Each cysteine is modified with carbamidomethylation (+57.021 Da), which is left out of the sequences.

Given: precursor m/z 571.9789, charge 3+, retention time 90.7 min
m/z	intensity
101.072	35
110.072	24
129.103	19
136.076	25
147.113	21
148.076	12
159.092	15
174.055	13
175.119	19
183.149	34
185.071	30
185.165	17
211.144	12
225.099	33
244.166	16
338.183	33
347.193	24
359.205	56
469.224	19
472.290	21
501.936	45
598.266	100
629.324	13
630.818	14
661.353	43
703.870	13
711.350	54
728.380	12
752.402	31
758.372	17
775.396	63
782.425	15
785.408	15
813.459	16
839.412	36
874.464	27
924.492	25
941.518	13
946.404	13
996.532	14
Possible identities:
1. PLPPNVNTSSIHVNPK - 60%
Neutral mass: 1712.915 Da
Assigned peaks: [(110.072, "immonium H"), (129.103, "y1-H2O"), (147.113, "y1"), (183.149, "a2"), (211.144, "b2"), (244.166, "y2"), (338.183, "SIH internal"), (501.936, "y14+++"), (629.324, "b12++"), (703.870, "y13++"), (752.402, "y14++")]

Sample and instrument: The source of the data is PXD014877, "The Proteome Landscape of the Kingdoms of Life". Experimental condition: organism: Gallus gallus; fraction: high-pH fraction 7. Proteolysis was carried out with trypsin. Note that the data were acquired on Q Exactive with HCD fragmentation.